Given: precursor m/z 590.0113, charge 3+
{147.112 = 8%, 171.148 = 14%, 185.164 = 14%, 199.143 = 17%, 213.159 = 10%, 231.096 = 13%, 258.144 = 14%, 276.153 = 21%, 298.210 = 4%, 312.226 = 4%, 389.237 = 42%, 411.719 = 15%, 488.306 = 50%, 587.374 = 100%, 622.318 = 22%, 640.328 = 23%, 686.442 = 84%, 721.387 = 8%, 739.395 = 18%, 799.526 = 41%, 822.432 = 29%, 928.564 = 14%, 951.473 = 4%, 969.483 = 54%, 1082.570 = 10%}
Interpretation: VPTPTGSVTELVVVLEK
Assignment confidence: confident, 98%
Other candidates: n/a
Modified residues: none; Elemental formula: C80H138N18O26; Monoisotopic mass: 1767.0030 Da; Precursor error: +5.1 ppm; Share of listed intensity explained: 98%
Marked peaks:
  147.112 y1
  171.148 VV-CO internal
  185.164 LV-CO internal
  199.143 VV internal
  213.159 LV internal
  231.096 TE internal
  258.144 y2-H2O
  276.153 y2
  298.210 VVV internal
  312.226 LVV internal
  389.237 y3
  488.306 y4
  587.374 y5
  622.318 b7-H2O
  640.328 b7
  686.442 y6
  721.387 b8-H2O
  739.395 b8
  799.526 y7
  822.432 b9-H2O
  928.564 y8
  951.473 b10-H2O
  969.483 b10
  1082.570 b11

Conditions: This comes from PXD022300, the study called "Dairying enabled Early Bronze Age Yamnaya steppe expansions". Recorded for this sample: organism: Homo sapiens; material: dental calculus (ancient). The protease used was trypsin. The measurements were made on Q Exactive HF.